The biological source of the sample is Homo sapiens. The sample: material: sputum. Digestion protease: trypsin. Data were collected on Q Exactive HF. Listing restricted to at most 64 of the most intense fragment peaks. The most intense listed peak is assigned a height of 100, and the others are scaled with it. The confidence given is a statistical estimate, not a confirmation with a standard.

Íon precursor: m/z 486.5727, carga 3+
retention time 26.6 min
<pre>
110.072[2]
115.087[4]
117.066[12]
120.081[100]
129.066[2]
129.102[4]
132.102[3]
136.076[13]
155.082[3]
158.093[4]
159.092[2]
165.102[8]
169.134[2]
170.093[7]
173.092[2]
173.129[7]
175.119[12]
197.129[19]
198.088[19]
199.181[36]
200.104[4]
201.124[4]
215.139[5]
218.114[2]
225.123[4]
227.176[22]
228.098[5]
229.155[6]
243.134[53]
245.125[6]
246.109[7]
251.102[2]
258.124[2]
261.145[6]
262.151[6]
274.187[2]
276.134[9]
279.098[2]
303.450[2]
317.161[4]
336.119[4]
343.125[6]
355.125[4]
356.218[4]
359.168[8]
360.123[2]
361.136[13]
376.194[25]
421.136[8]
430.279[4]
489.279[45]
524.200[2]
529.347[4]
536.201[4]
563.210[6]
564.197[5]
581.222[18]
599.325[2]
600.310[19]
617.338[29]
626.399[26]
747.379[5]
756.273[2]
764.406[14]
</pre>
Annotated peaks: 175.119 is y1, 262.151 is y2, 376.194 is y3, 489.279 is y4, 617.338 is y5, 764.406 is y6, 246.109 is b2, 361.136 is b3, 524.200 is b4, 581.222 is b5, 158.093 is y1-NH3, 245.125 is y2-NH3, 359.168 is y3-NH3, 599.325 is y5-H2O, 600.310 is y5-NH3, 747.379 is y6-NH3, 228.098 is b2-H2O, 343.125 is b3-H2O, 563.210 is b5-H2O, 117.066 is a1, 218.114 is a2, 251.102 is internal DY-CO, 276.134 is internal FQ, 279.098 is internal DY, 336.119 is internal DYG, 120.081 is F immonium, 136.076 is Y immonium
Proposed sequence: [Carbamidomethyl]-STDYGIFQINSR
Confidence in the match: likely, 75%
Observed mass: 1456.696 Da